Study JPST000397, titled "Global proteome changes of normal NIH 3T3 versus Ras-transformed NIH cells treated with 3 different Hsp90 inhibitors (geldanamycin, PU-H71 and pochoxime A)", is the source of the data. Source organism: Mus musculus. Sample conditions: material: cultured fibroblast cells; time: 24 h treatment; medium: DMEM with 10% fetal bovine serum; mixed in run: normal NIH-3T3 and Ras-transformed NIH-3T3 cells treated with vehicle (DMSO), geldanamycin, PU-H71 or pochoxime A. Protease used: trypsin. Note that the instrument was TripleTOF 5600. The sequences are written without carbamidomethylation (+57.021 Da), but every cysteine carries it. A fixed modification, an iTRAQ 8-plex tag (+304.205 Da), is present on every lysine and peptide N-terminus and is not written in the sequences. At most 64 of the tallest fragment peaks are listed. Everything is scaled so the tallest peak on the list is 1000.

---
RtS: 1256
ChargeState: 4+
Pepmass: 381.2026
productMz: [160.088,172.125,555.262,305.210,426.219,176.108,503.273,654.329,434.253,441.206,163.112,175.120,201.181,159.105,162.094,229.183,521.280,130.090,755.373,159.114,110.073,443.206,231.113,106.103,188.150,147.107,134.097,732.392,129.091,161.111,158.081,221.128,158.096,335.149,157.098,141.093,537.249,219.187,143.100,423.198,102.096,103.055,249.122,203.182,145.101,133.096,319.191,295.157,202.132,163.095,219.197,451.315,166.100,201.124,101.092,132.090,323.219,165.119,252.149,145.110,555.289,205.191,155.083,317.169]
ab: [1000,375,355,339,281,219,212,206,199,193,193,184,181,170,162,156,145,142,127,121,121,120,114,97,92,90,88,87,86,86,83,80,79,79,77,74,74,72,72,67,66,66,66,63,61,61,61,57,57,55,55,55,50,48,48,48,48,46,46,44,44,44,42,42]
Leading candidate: ESVFTVEGGHR (high)
PTMs: only the fixed ones
Elemental formula: C59[13C]7H104N19[15N]O21
Theoretical neutral mass: 1520.7890 Da
Error: -5.1 ppm
Backbone bonds with an ion: 7 of 10
Protein: Prohibitin-2 (Phb2, O35129)
Residues: 38-48
Species: Mus musculus
Precursor neutral mass: 1520.781 Da
Order not fixed by the main ion series: V3-F4, G8-H10
Assigned peaks: 110.07 immonium H, 175.12 y(1), 305.21 cleaved tag, 426.22 y(4), 434.25 b(1), 443.21 y(8)-NH3(2+), 503.27 b(2)-H2O, 521.28 b(2), 537.25 y(5)-H2O, 555.26 y(5), 654.33 y(6), 755.37 y(7)